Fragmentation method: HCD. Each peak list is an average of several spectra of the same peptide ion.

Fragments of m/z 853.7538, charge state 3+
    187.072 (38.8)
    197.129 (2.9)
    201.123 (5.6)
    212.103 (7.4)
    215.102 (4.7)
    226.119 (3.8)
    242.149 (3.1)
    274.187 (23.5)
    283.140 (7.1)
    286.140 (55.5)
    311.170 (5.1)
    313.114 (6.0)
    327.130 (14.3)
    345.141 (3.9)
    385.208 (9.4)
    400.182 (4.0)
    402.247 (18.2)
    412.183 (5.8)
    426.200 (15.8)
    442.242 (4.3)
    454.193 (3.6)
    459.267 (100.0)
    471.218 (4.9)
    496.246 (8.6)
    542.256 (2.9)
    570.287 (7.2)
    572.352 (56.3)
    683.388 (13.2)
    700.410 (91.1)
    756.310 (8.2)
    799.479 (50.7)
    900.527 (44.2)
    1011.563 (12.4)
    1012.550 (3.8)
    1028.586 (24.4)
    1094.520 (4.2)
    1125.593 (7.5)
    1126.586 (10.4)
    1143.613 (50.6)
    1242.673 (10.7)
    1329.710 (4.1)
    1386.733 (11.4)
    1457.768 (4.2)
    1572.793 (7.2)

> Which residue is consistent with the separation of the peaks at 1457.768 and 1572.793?
They sit 115.025 apart, and that matches aspartate (D) (residue mass 115.027).

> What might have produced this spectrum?
GEVVNAAC[Carbamidomethyl]AV[Oxidation]DAGSVDQTVQLGQVR
Probability: 99%

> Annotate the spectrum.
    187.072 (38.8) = b2
    197.129 (2.9) = ?
    201.123 (5.6) = internal TV
    212.103 (7.4) = ?
    215.102 (4.7) = internal VD
    226.119 (3.8) = ?
    242.149 (3.1) = internal QL
    274.187 (23.5) = y2
    283.140 (7.1) = ?
    286.140 (55.5) = b3
    311.170 (5.1) = ?
    313.114 (6.0) = ?
    327.130 (14.3) = internal DQT-H2O
    345.141 (3.9) = internal DQT
    385.208 (9.4) = b4
    400.182 (4.0) = ?
    402.247 (18.2) = y3
    412.183 (5.8) = ?
    426.200 (15.8) = ?
    442.242 (4.3) = y4-NH3
    454.193 (3.6) = ?
    459.267 (100.0) = y4
    471.218 (4.9) = ?
    496.246 (8.6) = ?
    542.256 (2.9) = ?
    570.287 (7.2) = b6
    572.352 (56.3) = y5
    683.388 (13.2) = y6-NH3
    700.410 (91.1) = y6
    756.310 (8.2) = ?
    799.479 (50.7) = y7
    900.527 (44.2) = y8
    1011.563 (12.4) = y9-NH3
    1012.550 (3.8) = y9-NH3 isotope
    1028.586 (24.4) = y9
    1094.520 (4.2) = ?
    1125.593 (7.5) = y10-H2O
    1126.586 (10.4) = y10-NH3
    1143.613 (50.6) = y10
    1242.673 (10.7) = y11
    1329.710 (4.1) = y12
    1386.733 (11.4) = y13
    1457.768 (4.2) = y14
    1572.793 (7.2) = y15

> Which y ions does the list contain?
y2, y3, y4, y5, y6, y7, y8, y9, y10, y11, y12, y13, y14 and y15.